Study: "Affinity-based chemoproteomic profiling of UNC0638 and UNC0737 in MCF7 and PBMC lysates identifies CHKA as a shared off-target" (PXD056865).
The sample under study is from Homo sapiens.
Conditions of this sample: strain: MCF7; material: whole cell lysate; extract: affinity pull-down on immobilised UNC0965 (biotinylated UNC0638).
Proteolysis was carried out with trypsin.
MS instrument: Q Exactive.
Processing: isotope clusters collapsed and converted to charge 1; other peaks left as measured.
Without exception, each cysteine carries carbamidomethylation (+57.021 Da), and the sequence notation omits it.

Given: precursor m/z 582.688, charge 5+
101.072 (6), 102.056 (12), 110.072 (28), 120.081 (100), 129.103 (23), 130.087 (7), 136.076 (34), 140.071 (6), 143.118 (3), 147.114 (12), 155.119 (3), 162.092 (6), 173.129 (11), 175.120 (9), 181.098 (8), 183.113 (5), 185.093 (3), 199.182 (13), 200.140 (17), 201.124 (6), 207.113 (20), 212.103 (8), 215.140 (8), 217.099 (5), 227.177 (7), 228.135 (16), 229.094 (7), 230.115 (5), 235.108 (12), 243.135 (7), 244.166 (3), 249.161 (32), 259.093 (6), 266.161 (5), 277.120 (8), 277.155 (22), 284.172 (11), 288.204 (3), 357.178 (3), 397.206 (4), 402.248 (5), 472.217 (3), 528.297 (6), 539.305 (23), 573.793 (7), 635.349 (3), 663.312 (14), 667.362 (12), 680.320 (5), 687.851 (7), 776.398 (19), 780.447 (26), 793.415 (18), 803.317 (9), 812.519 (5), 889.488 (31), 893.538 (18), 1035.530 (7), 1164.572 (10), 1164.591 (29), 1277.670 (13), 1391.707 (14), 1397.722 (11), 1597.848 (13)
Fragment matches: 147.114 y1; 284.172 y2; 528.297 y4; 793.415 y6; 397.206 y6++; 1035.530 y8; 1164.591 y9; 1277.670 y10; 1391.707 y11; 230.115 b2; 129.103 y1-H2O; 130.087 y1-NH3; 266.161 y2-H2O; 776.398 y6-NH3; 889.488 y7-NH3; 573.793 y9-H2O++; 687.851 y11-NH3++; 212.103 b2-H2O; 803.317 b7-H2O; 101.072 a1; 199.182 internal-LL-CO; 200.140 internal-LN-CO; 215.140 internal-IE-CO; 227.177 internal-LL; 228.135 internal-LN; 243.135 internal-IE; 259.093 internal-EE; 277.120 internal-FE; 357.178 internal-NIE; 102.056 imm. E; 110.072 imm. H; 120.081 imm. F
Peptide: QTFEEADKNGDGLLNIEEIHQLMHK 90%
Formula: C125H197N35O43S
Share of listed intensity explained: 57%
Order not shown by the fragments: Q1-T2, F3-L14, E18-I19, H20-Q21, L22-M23